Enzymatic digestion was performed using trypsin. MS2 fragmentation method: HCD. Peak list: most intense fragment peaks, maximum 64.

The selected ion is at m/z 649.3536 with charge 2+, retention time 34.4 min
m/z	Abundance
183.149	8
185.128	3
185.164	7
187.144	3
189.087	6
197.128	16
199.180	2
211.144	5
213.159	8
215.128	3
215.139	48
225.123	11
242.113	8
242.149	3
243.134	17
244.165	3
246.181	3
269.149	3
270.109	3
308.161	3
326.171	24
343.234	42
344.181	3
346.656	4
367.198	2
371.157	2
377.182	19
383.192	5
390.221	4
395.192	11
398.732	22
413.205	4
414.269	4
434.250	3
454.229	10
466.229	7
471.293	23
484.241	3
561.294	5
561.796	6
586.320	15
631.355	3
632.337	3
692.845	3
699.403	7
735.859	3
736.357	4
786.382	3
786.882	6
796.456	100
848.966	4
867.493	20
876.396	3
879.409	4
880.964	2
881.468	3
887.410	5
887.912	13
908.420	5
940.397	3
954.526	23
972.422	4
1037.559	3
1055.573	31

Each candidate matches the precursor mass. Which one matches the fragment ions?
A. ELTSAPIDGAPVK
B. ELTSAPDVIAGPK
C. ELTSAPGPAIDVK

A (ELTSAPIDGAPVK). Series b and y, matched ions: 14 for A, 10 for B and 10 for C.

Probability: 0.99
Annotation: y(8) = 796.456; a(2) = 215.139; y(3) = 343.234; y(11) = 1055.573; b(3)-H2O = 326.171; y(5) = 471.293; y(10) = 954.526; y(8) 2+ = 398.732; y(9) = 867.493; b(2) = 243.134; PV internal = 197.128; y(6) = 586.320; b(2)-H2O = 225.123; PIDGA internal = 454.229; PI-CO internal = 183.149; y(7) = 699.403; TS internal = 189.087; PI internal = 211.144; PIDG internal = 383.192; y(4) = 414.269; b(4)-H2O = 413.205; y(8)-NH3 2+ = 390.221; y(9) 2+ = 434.250; b(3) = 344.181; b(5)-H2O = 484.241; y(2) = 246.181; y(11)-H2O = 1037.559